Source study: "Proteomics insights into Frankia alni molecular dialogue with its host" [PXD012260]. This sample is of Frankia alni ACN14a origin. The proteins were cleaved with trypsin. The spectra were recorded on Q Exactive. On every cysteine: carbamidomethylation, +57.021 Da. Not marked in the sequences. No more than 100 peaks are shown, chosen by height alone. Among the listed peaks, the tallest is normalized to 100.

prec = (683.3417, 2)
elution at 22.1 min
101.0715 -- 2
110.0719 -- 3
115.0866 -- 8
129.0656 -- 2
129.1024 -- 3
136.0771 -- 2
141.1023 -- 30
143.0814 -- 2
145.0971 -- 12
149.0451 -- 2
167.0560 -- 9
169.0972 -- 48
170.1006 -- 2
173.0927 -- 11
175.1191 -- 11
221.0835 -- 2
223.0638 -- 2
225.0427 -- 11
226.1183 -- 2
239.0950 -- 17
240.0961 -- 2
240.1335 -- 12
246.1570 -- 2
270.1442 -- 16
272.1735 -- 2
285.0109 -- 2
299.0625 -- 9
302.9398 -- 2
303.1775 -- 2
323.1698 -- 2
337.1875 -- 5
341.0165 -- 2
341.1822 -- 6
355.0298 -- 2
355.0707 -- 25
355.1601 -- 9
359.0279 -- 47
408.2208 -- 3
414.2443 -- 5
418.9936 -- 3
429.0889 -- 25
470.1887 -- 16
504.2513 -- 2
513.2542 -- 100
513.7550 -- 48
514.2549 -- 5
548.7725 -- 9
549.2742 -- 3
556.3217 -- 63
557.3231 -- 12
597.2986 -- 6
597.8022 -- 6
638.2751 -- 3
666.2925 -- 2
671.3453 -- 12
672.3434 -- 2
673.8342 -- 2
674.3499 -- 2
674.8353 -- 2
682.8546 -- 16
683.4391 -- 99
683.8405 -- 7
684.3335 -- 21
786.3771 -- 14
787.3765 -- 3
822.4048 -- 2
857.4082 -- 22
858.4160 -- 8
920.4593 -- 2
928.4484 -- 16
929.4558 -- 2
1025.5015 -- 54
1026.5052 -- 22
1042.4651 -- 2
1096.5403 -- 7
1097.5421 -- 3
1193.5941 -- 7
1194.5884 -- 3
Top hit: TAPAPAADDPAAAAR
ID confidence: confident, 99%
Mods: none
Formula: C57H92N18O21
Matched intensity: 64%
Cleavages seen: 10 of 14
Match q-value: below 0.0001
Organism: Frankia alni
Neutral mass: 1364.669 Da
Order not shown by the fragments: T1-A2, P10-A13
Assigned peaks: int(AA-CO) = 115.0866, int(AP-CO) = 141.1023, int(AA) = 143.0814, a2 = 145.0971, int(AP) = 169.0972, int(AP) iso1 = 170.1006, b2 = 173.0927, y1 = 175.1191, int(APA) = 240.1335, y2 = 246.1570, b3 = 270.1442, b4-H2O = 323.1698, int(APAP) = 337.1875, b4 = 341.1822, int(PAAD) = 355.1601, int(PAADD) = 470.1887, y11-H2O++ = 504.2513, y11++ = 513.2542, y11++ iso1 = 513.7550, y11++ iso2 = 514.2549, y12++ = 548.7725, y12++ iso1 = 549.2742, y6 = 556.3217, y6 iso1 = 557.3231, y13++ = 597.2986, y13++ iso1 = 597.8022, y7 = 671.3453, y7 iso1 = 672.3434, y8 = 786.3771, y8 iso1 = 787.3765, y9 = 857.4082, y9 iso1 = 858.4160, y10 = 928.4484, y10 iso1 = 929.4558, y11 = 1025.5015, y11 iso1 = 1026.5052, y12 = 1096.5403, y12 iso1 = 1097.5421, y13 = 1193.5941, y13 iso1 = 1194.5884